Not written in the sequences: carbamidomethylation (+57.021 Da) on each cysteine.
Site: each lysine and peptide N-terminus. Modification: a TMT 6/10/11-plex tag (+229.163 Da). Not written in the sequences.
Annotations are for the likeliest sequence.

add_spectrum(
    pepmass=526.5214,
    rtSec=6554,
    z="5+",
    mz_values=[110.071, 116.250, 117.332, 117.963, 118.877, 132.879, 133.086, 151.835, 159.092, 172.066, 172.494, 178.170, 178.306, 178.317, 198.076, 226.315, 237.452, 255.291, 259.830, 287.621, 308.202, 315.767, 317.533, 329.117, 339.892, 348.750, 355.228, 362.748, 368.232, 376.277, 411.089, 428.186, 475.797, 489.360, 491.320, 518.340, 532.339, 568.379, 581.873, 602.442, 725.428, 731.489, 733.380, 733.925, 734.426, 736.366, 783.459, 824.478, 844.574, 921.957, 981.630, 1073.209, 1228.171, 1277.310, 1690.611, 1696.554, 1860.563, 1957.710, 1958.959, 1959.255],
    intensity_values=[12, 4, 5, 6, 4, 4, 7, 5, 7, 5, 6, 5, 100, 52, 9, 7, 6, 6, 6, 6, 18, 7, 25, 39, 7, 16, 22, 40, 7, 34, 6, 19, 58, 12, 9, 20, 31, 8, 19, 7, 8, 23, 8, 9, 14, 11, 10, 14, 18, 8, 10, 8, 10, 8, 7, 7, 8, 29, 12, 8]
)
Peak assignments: y1+ (376.28) | y2+ (489.36) | y3+ (602.44) | y4+ (731.49) | y5+ (844.57) | y6+ (981.63) | y6++ (491.32) | y11++ (733.93) | y12++ (783.46) | b2++ (362.75) | b4++ (475.80) | b4+++ (317.53) | b5++ (532.34) | b5+++ (355.23) | b6++ (581.87) | b11++ (824.48) | imm H (110.07) | y11++ iso1 (734.43)
Rank 1: KHPELVEDGAIHIEIIK
Probability: 99%
Mods: only the fixed ones | Chemical formula: C112[13C]12H205N26[15N]3O32 | Calculated mass: 2627.5619 Da | Precursor error: +3.3 ppm | Matched intensity: 41% | Backbone bonds with an ion: 10 of 16 | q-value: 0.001 | Neutral mass: 2627.571 Da | Residues the ladder does not order: K1-H2, P3-E4, E7-I11

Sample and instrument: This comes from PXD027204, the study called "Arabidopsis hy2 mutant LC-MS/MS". In terms of species, the sample is from Arabidopsis thaliana. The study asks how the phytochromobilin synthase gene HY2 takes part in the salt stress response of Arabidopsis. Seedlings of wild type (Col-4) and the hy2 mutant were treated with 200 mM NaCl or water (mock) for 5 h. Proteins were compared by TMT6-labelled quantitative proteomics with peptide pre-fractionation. Experimental condition: strain: Col-4; material: seedlings; genotype: wild type; medium: half-strength Murashige and Skoog, 1% sucrose, agar; fraction: 5. Proteolytic enzyme: trypsin. Setup: Orbitrap Fusion Lumos, HCD.